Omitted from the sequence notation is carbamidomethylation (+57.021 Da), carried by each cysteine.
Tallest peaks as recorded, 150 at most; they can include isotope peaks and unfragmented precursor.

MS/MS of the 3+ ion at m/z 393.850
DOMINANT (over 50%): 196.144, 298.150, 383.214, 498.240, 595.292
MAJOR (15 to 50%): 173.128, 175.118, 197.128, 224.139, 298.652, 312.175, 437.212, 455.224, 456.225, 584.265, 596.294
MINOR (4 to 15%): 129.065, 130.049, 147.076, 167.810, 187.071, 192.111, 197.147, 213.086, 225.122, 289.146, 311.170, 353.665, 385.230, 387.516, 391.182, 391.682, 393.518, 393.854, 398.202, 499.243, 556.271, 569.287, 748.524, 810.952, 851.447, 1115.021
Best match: (pyro)-QLSSGEPDAHR 99%
Mods: cyclisation to pyroglutamate on the N-terminus | Matched intensity: 56% | Cleavages seen: 7 of 10 | Species: Nitrososphaera viennensis
Peaks accounted for: 175.118 y1+; 187.071 internal-GE; 192.111 y3++; 197.128 a2+; 213.086 internal-PD; 225.122 b2+; 289.146 y5-H2O++; 298.150 y5++; 298.652 y5++ iso1; 312.175 y2+; 353.665 y6-H2O++; 383.214 y3+; 391.182 y7++; 391.682 y7++ iso1; 498.240 y4+; 499.243 y4+ iso1; 595.292 y5+; 596.294 y5+ iso1

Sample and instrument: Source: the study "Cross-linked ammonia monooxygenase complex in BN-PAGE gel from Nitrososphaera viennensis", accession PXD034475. The sample was obtained from Nitrososphaera viennensis EN76. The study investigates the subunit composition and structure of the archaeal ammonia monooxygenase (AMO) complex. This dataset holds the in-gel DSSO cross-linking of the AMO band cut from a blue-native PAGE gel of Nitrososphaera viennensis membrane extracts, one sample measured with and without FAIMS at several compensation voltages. Protein digestion was performed with trypsin. Recorded with HCD fragmentation (instrument: Q Exactive HF).